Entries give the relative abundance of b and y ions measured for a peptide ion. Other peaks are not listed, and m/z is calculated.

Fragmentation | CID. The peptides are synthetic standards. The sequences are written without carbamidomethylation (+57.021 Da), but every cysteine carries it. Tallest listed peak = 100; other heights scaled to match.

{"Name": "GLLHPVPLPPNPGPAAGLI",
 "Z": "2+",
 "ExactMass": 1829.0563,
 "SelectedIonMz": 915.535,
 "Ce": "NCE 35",
 "Mz": [284.197,302.207,373.245,421.256,444.282,511.313,518.309,541.334,568.335,598.356,616.861,617.377,645.372,693.898,695.409,714.430,729.417,764.935,773.941,793.446,809.452,827.514,830.483,849.988,887.025,906.504,924.567,1003.557,1021.619,1116.641,1135.662,1213.694,1232.715,1289.736,1312.762,1386.789,1409.815,1457.826,1528.863,1546.874,1585.885,1698.969],
 "y": [1,1,1,2,1,1,1,4,1,1,1,7,1,1,38,1,7,37,1,22,2,42,2,100,1,13,1,43,1,1,40,6,1,6,1,1,2,2,1,1,1,1],
 "ion": ["b3","y3","y4","b4","y5","b10^2","b5","y6","b11^2","y7","b12^2","b6","b13^2","b14^2","y8","b7","b15^2","b16^2","y16^2","b17^2","y9","b8","y17^2","b18^2","y18^2","y10","b9","y11","b10","y12","b11","y13","b12","b13","y14","b14","y15","b15","b16","y16","b17","b18"]}

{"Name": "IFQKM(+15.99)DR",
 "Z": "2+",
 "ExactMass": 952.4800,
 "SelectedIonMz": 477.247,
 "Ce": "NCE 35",
 "Mz": [175.119,259.160,261.160,283.142,290.146,347.171,389.218,390.191,420.705,437.181,517.313,565.276,664.349,693.335,779.376,840.403],
 "y": [11,2,8,2,4,8,10,5,36,100,3,11,2,17,7,4],
 "ion": ["y1","b4^2","b2","y4^2","y2","y5^2","b3","b6^2","y6^2","y3","b4","y4","b5","y5","b6","y6"]}

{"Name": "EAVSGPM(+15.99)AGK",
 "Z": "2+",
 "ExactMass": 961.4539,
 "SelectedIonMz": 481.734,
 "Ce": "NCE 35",
 "Mz": [147.113,201.087,204.134,260.133,275.171,300.155,332.160,381.694,387.187,422.207,444.209,519.260,541.262,576.281,663.313,688.297,759.334,762.381,816.356,833.419],
 "y": [7,25,13,4,19,14,39,49,40,9,20,93,8,82,100,4,5,18,8,11],
 "ion": ["y1","b2","y2","y5^2","y3","b3","y7^2","y8^2","b4","y4","b5","y5","b6","y6","y7","b7","b8","y8","b9","y9"]}

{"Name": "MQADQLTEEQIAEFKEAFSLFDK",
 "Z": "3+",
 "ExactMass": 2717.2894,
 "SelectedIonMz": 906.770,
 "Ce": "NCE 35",
 "Mz": [260.106,262.140,331.143,378.700,409.208,414.219,446.170,522.292,542.787,574.229,609.324,616.322,680.843,687.313,716.361,756.393,772.903,788.361,827.430,836.933,881.919,917.403,946.441,956.472,965.975,981.959,1016.499,1046.446,1055.494,1073.041,1084.567,1099.010,1137.070,1155.552,1174.505,1194.584,1229.086,1230.102,1286.599,1287.589,1294.132,1358.626,1360.678,1431.715,1487.668,1544.800,1634.737,1672.858,1801.901],
 "y": [2,1,2,1,1,1,2,1,1,1,1,2,1,3,3,2,4,1,2,4,3,1,1,3,8,1,36,1,1,21,1,1,15,1,1,31,1,100,5,4,4,1,1,1,1,1,1,1,1],
 "ion": ["b2","y2","b3","y6^2","y3","y7^2","b4","y4","y9^2","b5","y5","y10^2","y11^2","b6","y12^2","y6","y13^2","b7","y7","y14^2","b15^2","b8","b16^2","y8","y16^2","b17^2","y17^2","b9","b18^2","y18^2","y9","b19^2","y19^2","b20^2","b10","y20^2","b21^2","y21^2","b22^2","b11","y22^2","b12","y11","y12","b13","y13","b14","y14","y15"]}

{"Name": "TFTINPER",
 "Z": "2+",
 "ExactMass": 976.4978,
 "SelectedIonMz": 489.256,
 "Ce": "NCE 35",
 "Mz": [175.119,249.123,258.132,304.162,314.674,350.171,365.198,401.214,438.732,463.255,515.257,577.298,628.341,674.351,729.389,803.393,876.457],
 "y": [1,32,1,1,1,9,7,18,4,8,29,8,19,1,100,2,1],
 "ion": ["y1","b2","y4^2","y2","y5^2","b3","y6^2","y3","y7^2","b4","y4","b5","y5","b6","y6","b7","y7"]}

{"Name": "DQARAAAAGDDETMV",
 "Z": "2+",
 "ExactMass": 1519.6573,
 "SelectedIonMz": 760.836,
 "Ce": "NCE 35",
 "Mz": [244.093,249.127,315.130,350.174,378.193,464.218,471.231,479.217,542.268,586.252,594.244,613.305,636.776,639.293,684.342,702.296,703.322,709.271,755.379,812.401,837.329,908.367,927.428,979.404,1042.455,1050.441,1171.497,1206.542,1272.545,1277.579,1403.586],
 "y": [1,4,2,2,1,1,8,2,7,6,3,24,28,3,38,100,12,2,4,5,23,17,4,3,4,17,11,2,16,2,1],
 "ion": ["b2","y2","b3","y3","b8^2","b10^2","b4","y4","b5","b12^2","y5","b6","b13^2","y13^2","b7","b14^2","y14^2","y6","b8","b9","y8","y9","b10","y10","b11","y11","b12","y12","b13","y13","b14"]}

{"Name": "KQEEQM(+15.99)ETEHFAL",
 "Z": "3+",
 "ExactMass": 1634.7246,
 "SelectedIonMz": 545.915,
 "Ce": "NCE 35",
 "Mz": [193.605,203.139,244.137,257.161,258.127,322.156,350.207,359.182,386.203,395.674,423.703,460.195,487.266,497.221,510.719,515.246,561.250,575.240,616.309,625.772,643.305,643.770,690.293,717.304,717.357,752.822,790.340,846.399,919.383,993.435,1020.430,1121.493,1149.473],
 "y": [1,1,1,1,1,1,1,1,2,5,1,5,3,4,5,2,1,1,2,1,4,4,1,14,14,100,1,3,1,1,1,1,1],
 "ion": ["b3^2","y2","y4^2","b2","b4^2","b5^2","y3","y6^2","b3","b6^2","y7^2","b7^2","y4","y8^2","b8^2","b4","y9^2","b9^2","y5","y10^2","b5","b10^2","y11^2","b11^2","y6","b12^2","b6","y7","b7","y8","b8","y9","b9"]}

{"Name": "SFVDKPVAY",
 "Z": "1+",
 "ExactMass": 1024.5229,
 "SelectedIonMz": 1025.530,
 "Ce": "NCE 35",
 "Mz": [334.176,352.187,449.203,449.239,577.298,577.334,674.351,692.361,773.419,791.430,844.456,938.498],
 "y": [6,1,41,41,35,35,9,15,31,7,100,1],
 "ion": ["b3","y3","b4","y4","b5","y5","b6","y6","b7","y7","b8","y8"]}

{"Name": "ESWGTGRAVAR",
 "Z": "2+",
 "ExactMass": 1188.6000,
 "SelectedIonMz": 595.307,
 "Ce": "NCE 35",
 "Mz": [175.119,217.082,246.156,315.196,345.224,365.720,394.230,403.161,416.262,423.199,460.183,487.270,508.251,530.786,561.230,572.363,629.384,730.432,774.353,787.453,845.390,944.458,973.533,1015.496,1060.565],
 "y": [8,1,6,1,4,2,4,1,12,2,2,12,3,100,3,13,1,3,4,2,2,4,1,20,1],
 "ion": ["y1","b2","y2","y6^2","y3","y7^2","y8^2","b3","y4","b8^2","b4","y9^2","b10^2","y10^2","b5","y5","y6","y7","b7","y8","b8","b9","y9","b10","y10"]}

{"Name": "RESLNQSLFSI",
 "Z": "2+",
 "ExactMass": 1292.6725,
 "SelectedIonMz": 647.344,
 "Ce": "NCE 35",
 "Mz": [219.134,286.151,364.688,366.202,373.183,408.204,464.746,479.286,486.267,538.280,566.318,581.796,600.310,694.377,728.369,808.420,815.401,921.504,928.485,1008.536,1075.553,1162.585],
 "y": [28,2,1,31,3,1,9,4,15,39,7,100,12,7,18,9,12,3,94,1,75,4],
 "ion": ["y2","b2","b6^2","y3","b3","b7^2","b8^2","y4","b4","b9^2","y5","b10^2","b5","y6","b6","y7","b7","y8","b8","y9","b9","b10"]}

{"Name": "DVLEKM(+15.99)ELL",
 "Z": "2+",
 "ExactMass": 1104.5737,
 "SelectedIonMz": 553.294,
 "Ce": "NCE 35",
 "Mz": [215.103,245.186,293.166,325.183,328.187,374.229,389.704,457.229,585.324,649.359,732.360,778.401,861.402,891.486,974.486,990.554],
 "y": [36,13,1,1,20,2,1,26,4,52,13,67,87,85,100,1],
 "ion": ["b2","y2","b5^2","y5^2","b3","y3","y6^2","b4","b5","y5","b6","y6","b7","y7","b8","y8"]}

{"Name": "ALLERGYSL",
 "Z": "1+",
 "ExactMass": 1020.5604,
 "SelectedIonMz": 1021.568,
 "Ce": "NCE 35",
 "Mz": [298.213,382.197,427.255,439.219,583.356,595.320,640.378,724.362,803.441,837.446,890.473,950.531],
 "y": [3,15,9,4,76,100,12,13,21,13,53,4],
 "ion": ["b3","y3","b4","y4","b5","y5","b6","y6","b7","y7","b8","y8"]}

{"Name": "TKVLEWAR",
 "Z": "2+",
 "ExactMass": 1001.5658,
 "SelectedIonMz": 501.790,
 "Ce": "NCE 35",
 "Mz": [175.119,230.150,246.156,281.143,286.176,329.218,387.219,432.235,442.302,451.266,561.278,571.345,674.362,757.424,773.430,828.461,901.525],
 "y": [1,27,2,1,1,20,1,15,9,8,16,9,61,3,100,3,1],
 "ion": ["y1","b2","y2","y4^2","b5^2","b3","y6^2","y3","b4","y7^2","y4","b5","y5","b6","y6","b7","y7"]}